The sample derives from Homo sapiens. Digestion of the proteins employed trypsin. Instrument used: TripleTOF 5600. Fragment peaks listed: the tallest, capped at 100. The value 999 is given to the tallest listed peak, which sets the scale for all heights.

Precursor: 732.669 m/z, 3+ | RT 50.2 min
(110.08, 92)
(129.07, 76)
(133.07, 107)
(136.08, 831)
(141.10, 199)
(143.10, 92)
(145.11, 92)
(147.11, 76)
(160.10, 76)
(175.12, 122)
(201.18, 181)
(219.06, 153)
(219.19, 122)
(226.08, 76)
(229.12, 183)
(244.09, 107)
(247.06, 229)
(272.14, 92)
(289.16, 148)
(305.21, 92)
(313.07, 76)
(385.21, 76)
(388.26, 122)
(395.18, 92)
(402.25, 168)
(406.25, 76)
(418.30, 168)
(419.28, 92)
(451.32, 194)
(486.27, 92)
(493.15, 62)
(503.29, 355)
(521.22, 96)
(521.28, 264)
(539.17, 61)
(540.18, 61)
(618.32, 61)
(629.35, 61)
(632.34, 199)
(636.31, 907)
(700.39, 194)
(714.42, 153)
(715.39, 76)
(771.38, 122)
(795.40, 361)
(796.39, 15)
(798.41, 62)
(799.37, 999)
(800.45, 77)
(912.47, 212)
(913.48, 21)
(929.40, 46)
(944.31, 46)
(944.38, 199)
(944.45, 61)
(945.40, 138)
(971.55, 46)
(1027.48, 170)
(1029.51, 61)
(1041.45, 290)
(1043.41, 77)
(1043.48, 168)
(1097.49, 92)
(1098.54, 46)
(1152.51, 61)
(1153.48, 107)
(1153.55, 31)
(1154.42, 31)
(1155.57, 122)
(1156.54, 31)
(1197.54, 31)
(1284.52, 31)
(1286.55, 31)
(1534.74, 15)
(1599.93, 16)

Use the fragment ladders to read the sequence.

For precursor m/z 732.669 and charge 3+: neutral mass 2194.985 Da.

y series, read from the C-terminus, beginning at water plus a proton (19.018):
y2 289.16: +270.14 = a gap that may be N + R (this step gives no order)
y3 402.25: +113.09 = L/I
y4 503.29: +101.04 = T
y5 632.34: +129.05 = E
y6 795.40: +163.06 = Y
y7 944.38: +148.98 = C(+45.99)
y8 1041.45: +97.07 = P
y10 1284.52: +243.07 = a gap that may be D + Q, or E + N (this step gives no order)
From the end of the y ladder to the whole peptide (MH+): 911.47 = a stretch of undetermined residues

With a proton (1.007) as the starting point, the b ladder from the N-terminus reads:
b2 521.28: +520.27 = a gap that may be D + T, or E + S, after taking off the terminal +304.21 (this step gives no order)
b3 636.31: +115.03 = D
b4 799.37: +163.06 = Y
b5 912.47: +113.10 = L/I
b6 1027.48: +115.01 = D

b 1027.48 plus y 1041.45 differs from the neutral mass plus two protons by 128.07 = Q

Together the steps give [520.27]DYLDQPC(+45.99)YETL[270.14], with each open stretch written as its mass. L stands for leucine or isoleucine, which have the same mass.

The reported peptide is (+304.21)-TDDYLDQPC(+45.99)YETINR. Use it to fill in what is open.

(+304.21)-TD weighs 520.280, for the gap of 520.27.
NR weighs 270.144, for the gap of 270.14.
Peptide mass: 2194.982 Da (calculated).

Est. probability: 99%
Peak labels:
m/z 289.16: y2+
m/z 402.25: y3+
m/z 503.29: y4+
m/z 632.34: y5+
m/z 795.40: y6+
m/z 944.38: y7+
m/z 1041.45: y8+
m/z 521.22: y8++
m/z 1284.52: y10+
m/z 521.28: b2+
m/z 636.31: b3+
m/z 799.37: b4+
m/z 912.47: b5+
m/z 1027.48: b6+
m/z 1155.57: b7+
m/z 385.21: y3-NH3+
m/z 486.27: y4-NH3+
m/z 771.38: a4+
m/z 229.12: internal-LD
m/z 247.06: internal-PC(+45.99)
m/z 136.08: Y immonium
m/z 305.21: tag ion